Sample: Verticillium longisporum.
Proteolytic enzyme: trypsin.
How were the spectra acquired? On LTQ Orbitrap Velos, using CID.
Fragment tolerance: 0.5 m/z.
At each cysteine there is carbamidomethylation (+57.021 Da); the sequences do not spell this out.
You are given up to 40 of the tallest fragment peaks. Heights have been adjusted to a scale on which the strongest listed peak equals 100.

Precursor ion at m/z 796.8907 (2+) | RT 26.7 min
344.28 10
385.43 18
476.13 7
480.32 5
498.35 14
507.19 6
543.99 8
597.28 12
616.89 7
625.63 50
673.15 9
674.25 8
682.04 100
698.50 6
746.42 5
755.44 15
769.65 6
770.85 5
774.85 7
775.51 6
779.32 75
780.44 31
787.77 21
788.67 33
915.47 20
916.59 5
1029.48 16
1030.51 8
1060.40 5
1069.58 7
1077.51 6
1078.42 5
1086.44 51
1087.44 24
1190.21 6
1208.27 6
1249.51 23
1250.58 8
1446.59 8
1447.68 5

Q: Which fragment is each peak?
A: 385.43 is y3 +THK, 498.35 is y4 +L, 597.28 is y5 +V, 698.50 is y6 +T, 755.44 is y7 +G, 915.47 is y8 +C, 1029.48 is y9 +N, 1086.44 is y10 +G, 543.99 is y10++, 1249.51 is y11 +Y, 625.63 is y11++, 682.04 is y12++ +L, 746.42 is y13++ +E, 344.28 is b3 +TEL, 507.19 is b4 +Y, 1446.59 is b13, 480.32 is y4-H2O, 1069.58 is y10-NH3, 673.15 is y12-H2O++, 1077.51 is b10-H2O, 787.77 is precursor-H2O++, 788.67 is precursor-NH3++, 916.59 is y8 isotope, 1030.51 is y9 isotope, 1087.44 is y10 isotope, 1250.58 is y11 isotope, 1447.68 is b13 isotope

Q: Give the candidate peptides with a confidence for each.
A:
1. TELYGNCGTVLTHK (99%)